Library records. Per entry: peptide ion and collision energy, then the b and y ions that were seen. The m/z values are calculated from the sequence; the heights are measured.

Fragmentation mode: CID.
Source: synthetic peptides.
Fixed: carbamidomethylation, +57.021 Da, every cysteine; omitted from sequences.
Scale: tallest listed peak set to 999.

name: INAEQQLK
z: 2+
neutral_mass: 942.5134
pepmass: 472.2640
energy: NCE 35
mzs: [147.113,228.134,260.197,299.171,358.701,388.255,415.722,428.214,516.314,556.273,645.357,684.331,716.394,797.415,830.437]
intensities: [40,360,50,110,20,60,90,50,160,30,250,50,999,80,210]
ion: ["y1","b2","y2","b3","y6(2+)","y3","y7(2+)","b4","y4","b5","y5","b6","y6","b7","y7"]

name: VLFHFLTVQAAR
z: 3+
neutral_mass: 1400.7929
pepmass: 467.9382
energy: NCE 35
mzs: [175.119,213.160,223.130,246.156,249.147,272.664,317.193,322.681,323.188,379.223,379.730,429.747,445.252,453.264,479.281,521.793,543.311,544.320,578.829,595.327,614.348,644.355,645.368,651.870,757.440,758.452,858.487,957.556]
intensities: [30,100,80,100,80,160,380,20,90,90,50,170,999,360,70,30,320,250,180,450,30,60,140,130,100,50,200,50]
ion: ["y1","b2","y4(2+)","y2","b4(2+)","y5(2+)","y3","b5(2+)","y6(2+)","b6(2+)","y7(2+)","b7(2+)","y4","y8(2+)","b8(2+)","y9(2+)","b9(2+)","y5","b10(2+)","y10(2+)","b11(2+)","b5","y6","y11(2+)","b6","y7","b7","b8"]

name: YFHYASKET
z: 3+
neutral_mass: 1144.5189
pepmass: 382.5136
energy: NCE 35
mzs: [120.066,224.603,249.108,268.140,306.134,311.139,341.653,349.671,418.201,448.198,449.216,464.235,491.735,513.738,535.272,698.336]
intensities: [40,10,10,30,30,40,50,140,210,150,70,230,999,110,90,100]
ion: ["y1","b3(2+)","y2","y5(2+)","b4(2+)","b2","b5(2+)","y6(2+)","y7(2+)","b3","b7(2+)","y4","y8(2+)","b8(2+)","y5","y6"]

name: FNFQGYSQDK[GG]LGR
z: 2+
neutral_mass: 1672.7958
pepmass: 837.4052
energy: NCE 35
mzs: [262.119,345.224,409.187,459.244,537.246,540.775,569.286,587.362,594.267,633.315,702.389,706.849,721.839,757.330,763.871,830.448,844.362,917.480,972.421,1080.543,1087.448,1137.565,1265.623,1329.586,1412.692,1442.670,1499.691]
intensities: [130,140,150,10,80,20,30,410,60,50,300,799,20,80,90,50,10,879,40,290,120,999,190,100,70,160,40]
ion: ["b2","y3","b3","y7(2+)","b4","y8(2+)","y9(2+)","y4","b5","y10(2+)","y5","y11(2+)","b11(2+)","b6","y12(2+)","y6","b7","y7","b8","y8","b9","y9","y10","b10","y11","b11","b12"]

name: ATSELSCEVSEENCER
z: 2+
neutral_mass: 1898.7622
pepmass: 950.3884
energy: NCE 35
mzs: [304.162,389.167,464.192,502.251,578.235,589.283,707.278,749.313,756.309,820.830,836.320,864.346,878.356,914.870,923.352,977.424,1022.421,1064.456,1151.463,1193.499,1311.494,1322.542,1398.526,1436.585,1511.610,1596.615,1725.658,1727.685]
intensities: [20,20,80,40,260,40,340,30,20,20,260,120,100,20,999,230,240,80,140,80,170,100,300,50,50,20,40,20]
ion: ["y2","b4","y3","b5","y4","b6","y5","b7","y12(2+)","y13(2+)","y6","y14(2+)","b8","y15(2+)","y7","b9","y8","b10","y9","b11","y10","b12","y11","b13","y12","b14","b15","y14"]

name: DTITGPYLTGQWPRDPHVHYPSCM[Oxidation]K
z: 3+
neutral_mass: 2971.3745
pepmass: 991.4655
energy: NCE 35
mzs: [330.166,431.214,488.235,587.760,636.287,638.264,748.351,801.327,820.377,861.435,913.417,938.386,962.483,968.471,977.446,1005.957,1018.005,1019.504,1037.454,1056.481,1086.535,1113.023,1147.563,1168.066,1174.513,1194.554,1216.593,1243.081,1271.566,1322.115,1333.642,1378.657,1413.642,1586.796,1701.823]
intensities: [10,40,10,20,679,200,20,110,140,40,120,170,20,50,20,130,70,40,70,260,110,140,20,160,10,40,20,659,999,629,20,60,10,20,360]
ion: ["b3","b4","b5","y9(2+)","y10(2+)","y5","b7","y6","y13(2+)","b8","y14(2+)","y7","b9","b17(2+)","y15(2+)","y16(2+)","b18(2+)","b10","y8","y17(2+)","b19(2+)","y18(2+)","b11","b20(2+)","y9","y19(2+)","b21(2+)","y20(2+)","y10","y22(2+)","b12","y23(2+)","b24(2+)","b14","b15"]

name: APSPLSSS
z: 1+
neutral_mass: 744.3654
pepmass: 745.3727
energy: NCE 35
mzs: [256.129,280.114,353.182,393.198,466.266,490.251,553.298,577.283,640.330,674.336]
intensities: [20,100,10,20,160,999,140,220,170,60]
ion: ["b3","y3","b4","y4","b5","y5","b6","y6","b7","y7"]

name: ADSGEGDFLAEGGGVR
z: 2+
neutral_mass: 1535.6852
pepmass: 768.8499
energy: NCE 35
mzs: [274.103,331.125,388.230,445.252,460.167,517.189,574.294,603.791,632.216,645.331,675.818,733.331,758.416,779.284,892.368,905.484,963.405,1020.511,1077.532,1092.448,1149.469,1206.575,1263.512,1350.628,1362.581]
intensities: [40,60,70,539,80,20,549,20,260,999,390,30,330,70,350,410,230,170,619,230,40,90,60,10,60]
ion: ["b3","b4","y4","y5","b5","b6","y6","y12(2+)","b7","y7","y14(2+)","y15(2+)","y8","b8","b9","y9","b10","y10","y11","b11","b12","y12","b14","y14","b15"]

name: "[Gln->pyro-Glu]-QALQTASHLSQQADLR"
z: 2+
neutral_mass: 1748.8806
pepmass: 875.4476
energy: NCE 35
mzs: [288.203,296.160,403.230,424.219,467.243,474.267,510.759,525.267,534.283,577.799,596.304,602.326,613.318,638.818,663.842,683.336,727.871,730.384,731.850,784.413,817.416,819.932,820.395,930.500,933.479,1020.511,1067.559,1148.569,1154.591,1225.628,1276.628,1326.676,1347.665,1462.692,1575.776]
intensities: [569,40,80,120,10,50,10,160,70,30,40,160,70,20,230,70,80,180,50,140,999,40,370,719,400,120,599,110,639,280,110,170,90,799,80]
ion: ["y2","b3","y3","b4","b9(2+)","y4","b10(2+)","b5","y9(2+)","y10(2+)","b6","y5","y11(2+)","b12(2+)","y12(2+)","b7","y13(2+)","y6","b14(2+)","y14(2+)","y7","y15(2+)","b8","y8","b9","b10","y9","b11","y10","y11","b12","y12","b13","b14","b15"]